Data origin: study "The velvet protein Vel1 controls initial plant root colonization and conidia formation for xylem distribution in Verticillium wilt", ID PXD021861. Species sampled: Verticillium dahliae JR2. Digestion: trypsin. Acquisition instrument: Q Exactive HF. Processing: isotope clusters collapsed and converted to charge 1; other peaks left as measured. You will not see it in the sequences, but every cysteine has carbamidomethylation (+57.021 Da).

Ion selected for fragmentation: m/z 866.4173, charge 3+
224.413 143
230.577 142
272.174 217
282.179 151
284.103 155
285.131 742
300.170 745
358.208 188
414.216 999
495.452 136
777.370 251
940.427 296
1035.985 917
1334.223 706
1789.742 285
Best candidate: LWNLPALFGCENNKYGMGTAANR [90%]
Modifications: only the fixed ones | Formula: C114H173N33O33S2 | Monoisotopic mass: 2596.2315 Da | Precursor error: -0.5 ppm | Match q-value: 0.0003 | Protein match: Pyruvate dehydrogenase E1 component subunit alpha (BJF96_g4570, A0A2J8CZL4) | Taxon: Verticillium dahliae | Precursor neutral mass: 2596.230 Da | Order not fixed by the main ion series: L1-W2, P5-L7, F8-K14, G16-R23
Annotated peaks: 272.174 (a_2), 300.170 (b_2), 414.216 (b_3), 777.370 (y_8), 940.427 (y_9), 1035.985 (y_19(2+)), 1789.742 (y_16)